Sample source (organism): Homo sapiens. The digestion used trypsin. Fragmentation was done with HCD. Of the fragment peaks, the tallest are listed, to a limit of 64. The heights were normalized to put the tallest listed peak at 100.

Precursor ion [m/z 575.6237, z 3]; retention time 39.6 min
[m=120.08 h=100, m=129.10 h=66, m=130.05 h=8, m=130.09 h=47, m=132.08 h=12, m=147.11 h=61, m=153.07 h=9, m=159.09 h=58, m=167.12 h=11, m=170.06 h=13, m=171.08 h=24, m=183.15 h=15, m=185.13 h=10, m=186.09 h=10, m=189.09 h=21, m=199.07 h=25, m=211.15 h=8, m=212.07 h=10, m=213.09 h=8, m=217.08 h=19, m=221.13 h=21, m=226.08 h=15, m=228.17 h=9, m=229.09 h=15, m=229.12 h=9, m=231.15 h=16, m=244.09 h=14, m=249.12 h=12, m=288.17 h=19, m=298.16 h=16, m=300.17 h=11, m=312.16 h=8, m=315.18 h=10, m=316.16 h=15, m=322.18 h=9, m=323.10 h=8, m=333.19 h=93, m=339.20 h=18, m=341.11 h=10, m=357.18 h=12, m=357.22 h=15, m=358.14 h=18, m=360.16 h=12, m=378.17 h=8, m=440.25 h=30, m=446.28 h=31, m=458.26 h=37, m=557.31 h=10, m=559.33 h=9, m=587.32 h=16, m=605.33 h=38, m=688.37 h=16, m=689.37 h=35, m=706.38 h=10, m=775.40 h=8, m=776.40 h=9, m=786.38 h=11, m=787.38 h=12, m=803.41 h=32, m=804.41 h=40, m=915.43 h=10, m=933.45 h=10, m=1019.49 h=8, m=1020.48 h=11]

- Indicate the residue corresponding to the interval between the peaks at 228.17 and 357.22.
  Measured gap 129.05 versus residue mass 129.04: a match to glutamate (E).

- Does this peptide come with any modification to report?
  No modifications to list.

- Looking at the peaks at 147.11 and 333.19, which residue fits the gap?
  Between the peaks lies a gap of 186.08, matching tryptophan (W), for which the residue mass is 186.08.

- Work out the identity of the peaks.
  147.11 y1 +K, 333.19 y2 +W, 446.28 y3 +L, 689.37 y5 +NE, 803.41 y6 +N, 1019.49 y8 +SE, 228.17 b2 +KV, 357.22 b3 +E, 458.26 b4 +T, 605.33 b5 +F, 706.38 b6 +T, 129.10 y1-H2O, 130.09 y1-NH3, 315.18 y2-H2O, 316.16 y2-NH3, 557.31 y4-H2O, 786.38 y6-NH3, 915.43 y7-NH3, 211.15 b2-NH3, 339.20 b3-H2O, 440.25 b4-H2O, 587.32 b5-H2O, 688.37 b6-H2O, 775.40 b7-H2O, 171.08 internal TS-H2O, 189.09 internal TS, 199.07 internal SE-H2O, 217.08 internal SE, 221.13 internal TF-CO, 226.08 internal EN-H2O, 229.09 internal NN, 229.12 internal VE, 244.09 internal EN, 249.12 internal TF, 300.17 internal LW, 357.18 internal NEL, 358.14 internal ENN, 360.16 internal ETF-H2O, 378.17 internal ETF, 120.08 imm(F), 159.09 imm(W)

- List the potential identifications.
  #1 KVETFTSENNELWK (99%)